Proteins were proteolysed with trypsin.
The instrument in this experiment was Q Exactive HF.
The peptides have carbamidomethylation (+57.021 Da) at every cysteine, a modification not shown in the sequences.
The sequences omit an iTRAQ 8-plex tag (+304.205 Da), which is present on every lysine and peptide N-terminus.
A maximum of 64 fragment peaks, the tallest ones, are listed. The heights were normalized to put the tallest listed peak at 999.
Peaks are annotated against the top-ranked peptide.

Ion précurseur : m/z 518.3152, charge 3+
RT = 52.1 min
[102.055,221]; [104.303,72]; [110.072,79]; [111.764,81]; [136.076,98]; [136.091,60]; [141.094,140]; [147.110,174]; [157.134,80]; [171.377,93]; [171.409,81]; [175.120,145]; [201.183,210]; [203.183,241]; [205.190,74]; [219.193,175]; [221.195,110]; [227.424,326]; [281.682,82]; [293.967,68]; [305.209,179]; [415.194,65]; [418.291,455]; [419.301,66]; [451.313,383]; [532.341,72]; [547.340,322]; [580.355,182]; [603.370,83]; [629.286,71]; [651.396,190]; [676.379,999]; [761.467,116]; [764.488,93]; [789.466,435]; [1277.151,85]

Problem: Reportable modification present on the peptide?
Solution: None.

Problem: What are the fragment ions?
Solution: 451.313 = y1 +K; 580.355 = y2 +E; 651.396 = y3 +A; 764.488 = y4 +L; 418.291 = b1 +I; 547.340 = b2 +E; 676.379 = b3 +E; 789.466 = b4 +L; 281.682 = y2-H2O²⁺; 761.467 = a4; 102.055 = immonium E; 305.209 = intact tag

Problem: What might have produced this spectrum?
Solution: IEELLAEK
How sure: very high, 99%

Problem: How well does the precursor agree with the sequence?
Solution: The m/z calculates to 518.3184, so the error is -6.1 ppm.

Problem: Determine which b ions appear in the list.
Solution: b1, b2, b3 and b4.

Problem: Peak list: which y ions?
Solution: y1, y2, y3 and y4.

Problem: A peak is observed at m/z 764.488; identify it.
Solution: m/z 764.488 = y4; the last 4 residues (LAEK), charge 1+.